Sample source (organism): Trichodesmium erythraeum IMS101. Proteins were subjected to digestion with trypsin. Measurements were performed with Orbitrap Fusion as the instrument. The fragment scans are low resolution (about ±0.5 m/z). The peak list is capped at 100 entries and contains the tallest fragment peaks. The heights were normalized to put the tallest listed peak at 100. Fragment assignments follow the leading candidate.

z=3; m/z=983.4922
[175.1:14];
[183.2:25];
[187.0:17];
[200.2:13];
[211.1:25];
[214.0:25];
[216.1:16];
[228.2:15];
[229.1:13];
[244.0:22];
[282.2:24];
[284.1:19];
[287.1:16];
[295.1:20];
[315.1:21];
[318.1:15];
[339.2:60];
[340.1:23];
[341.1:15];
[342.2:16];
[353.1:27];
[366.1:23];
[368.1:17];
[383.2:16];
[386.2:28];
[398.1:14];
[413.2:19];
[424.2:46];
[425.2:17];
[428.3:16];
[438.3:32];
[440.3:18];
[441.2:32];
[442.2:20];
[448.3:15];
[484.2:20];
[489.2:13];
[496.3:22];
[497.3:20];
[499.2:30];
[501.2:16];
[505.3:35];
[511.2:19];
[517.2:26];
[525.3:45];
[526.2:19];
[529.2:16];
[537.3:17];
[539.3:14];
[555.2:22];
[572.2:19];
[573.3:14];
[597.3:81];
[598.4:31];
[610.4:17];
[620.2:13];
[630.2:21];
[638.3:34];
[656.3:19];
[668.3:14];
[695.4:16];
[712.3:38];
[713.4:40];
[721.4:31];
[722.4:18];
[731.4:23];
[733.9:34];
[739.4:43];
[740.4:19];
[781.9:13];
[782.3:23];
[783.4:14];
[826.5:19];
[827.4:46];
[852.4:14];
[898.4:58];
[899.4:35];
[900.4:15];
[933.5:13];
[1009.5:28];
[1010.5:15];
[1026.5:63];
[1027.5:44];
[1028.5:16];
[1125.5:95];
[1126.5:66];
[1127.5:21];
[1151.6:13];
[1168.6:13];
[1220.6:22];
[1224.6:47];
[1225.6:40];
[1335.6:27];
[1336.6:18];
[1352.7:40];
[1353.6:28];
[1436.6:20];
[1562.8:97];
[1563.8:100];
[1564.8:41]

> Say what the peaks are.
- 175.1: y1 +R
- 425.2: y3 +HL
- 496.3: y4 +A
- 597.3: y5 +T
- 712.3: y6 +D
- 827.4: y7 +D
- 898.4: y8 +A
- 1026.5: y9 +Q
- 1125.5: y10 +V
- 1224.6: y11 +V
- 1352.7: y12 +Q
- 1562.8: y14 +PI
- 781.9: y14^2
- 1151.6: y22^2
- 187.0: b2 +GE
- 244.0: b3 +G
- 315.1: b4 +A
- 386.2: b5 +A
- 517.2: b6 +M
- 1009.5: y9-17
- 1335.6: y12-17
- 368.1: b5-18
- 499.2: b6-18
- 630.2: b7-18
- 216.1: a3
- 287.1: a4
- 620.2: a7
- 598.4: y5 13C
- 899.4: y8 13C
- 1027.5: y9 13C
- 1126.5: y10 13C
- 1225.6: y11 13C
- 1336.6: y12-17 13C
- 1353.6: y12 13C
- 1563.8: y14 13C

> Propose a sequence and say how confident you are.
GEGAAMMPIAGGELTPIQVVQADDTAHLR (0.99)

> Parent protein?
3'(2'),5'-bisphosphate nucleotidase (Tery_1792, Q114M3), residues 172 to 200.

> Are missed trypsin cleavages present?
No missed sites.